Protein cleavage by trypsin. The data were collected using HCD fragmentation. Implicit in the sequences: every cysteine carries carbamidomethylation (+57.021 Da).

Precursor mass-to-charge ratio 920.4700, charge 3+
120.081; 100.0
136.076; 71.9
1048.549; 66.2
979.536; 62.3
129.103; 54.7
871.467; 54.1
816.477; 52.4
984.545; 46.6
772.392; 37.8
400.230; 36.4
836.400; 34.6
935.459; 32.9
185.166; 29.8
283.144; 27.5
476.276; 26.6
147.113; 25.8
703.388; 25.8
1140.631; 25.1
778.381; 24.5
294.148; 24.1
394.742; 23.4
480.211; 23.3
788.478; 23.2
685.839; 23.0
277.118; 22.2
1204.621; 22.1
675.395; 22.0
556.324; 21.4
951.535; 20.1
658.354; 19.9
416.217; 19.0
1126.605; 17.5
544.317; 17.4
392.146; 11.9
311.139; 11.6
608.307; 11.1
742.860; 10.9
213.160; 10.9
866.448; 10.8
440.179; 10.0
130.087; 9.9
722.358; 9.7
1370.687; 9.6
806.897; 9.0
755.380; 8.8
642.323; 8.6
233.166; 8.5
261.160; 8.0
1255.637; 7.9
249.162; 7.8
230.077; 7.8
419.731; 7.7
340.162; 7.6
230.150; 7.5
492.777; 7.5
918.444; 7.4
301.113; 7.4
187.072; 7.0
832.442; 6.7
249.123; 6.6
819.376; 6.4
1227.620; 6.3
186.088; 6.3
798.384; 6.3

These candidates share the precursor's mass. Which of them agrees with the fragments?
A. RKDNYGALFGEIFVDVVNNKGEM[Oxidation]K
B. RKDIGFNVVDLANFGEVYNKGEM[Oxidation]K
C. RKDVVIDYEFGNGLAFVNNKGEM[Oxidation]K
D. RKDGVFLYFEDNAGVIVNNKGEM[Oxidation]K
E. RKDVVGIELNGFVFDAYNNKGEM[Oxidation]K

D, sequence RKDGVFLYFEDNAGVIVNNKGEM[Oxidation]K. How many b and y ions does each candidate match? 8 for A, 6 for B, 8 for C, 21 for D and 7 for E.

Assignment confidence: 99%
Annotated peaks: [(120.081, "F immonium"), (136.076, "Y immonium"), (1048.549, "y(9)"), (979.536, "b(8)"), (129.103, "y(1)-H2O"), (871.467, "y(8)-CH4SO"), (816.477, "b(7)"), (984.545, "y(9)-CH4SO"), (772.392, "y(7)-CH4SO"), (400.230, "b(3)"), (836.400, "y(7)"), (935.459, "y(8)"), (185.166, "int. VI-CO"), (283.144, "int. YF-CO"), (147.113, "y(1)"), (703.388, "b(6)"), (1140.631, "y(11)-CH4SO"), (778.381, "b(13)^2+"), (294.148, "y(2)"), (480.211, "y(4)"), (788.478, "a(7)"), (685.839, "b(11)^2+"), (277.118, "y(2)-NH3"), (1204.621, "y(11)"), (675.395, "a(6)"), (556.324, "b(5)"), (951.535, "a(8)"), (658.354, "y(6)-CH4SO"), (416.217, "y(4)-CH4SO"), (1126.605, "b(9)"), (392.146, "int. FED"), (311.139, "int. YF"), (608.307, "y(5)"), (742.860, "b(12)^2+"), (213.160, "int. VI"), (440.179, "int. YFE"), (130.087, "y(1)-NH3"), (722.358, "y(6)"), (1370.687, "b(11)"), (806.897, "b(14)^2+"), (233.166, "int. FL-CO"), (261.160, "int. FL"), (1255.637, "b(10)"), (230.077, "int. DN"), (230.150, "y(2)-CH4SO"), (918.444, "y(8)-NH3"), (301.113, "int. DNA"), (187.072, "int. GE"), (819.376, "y(7)-NH3"), (186.088, "int. NA"), (798.384, "b(14)-NH3^2+")]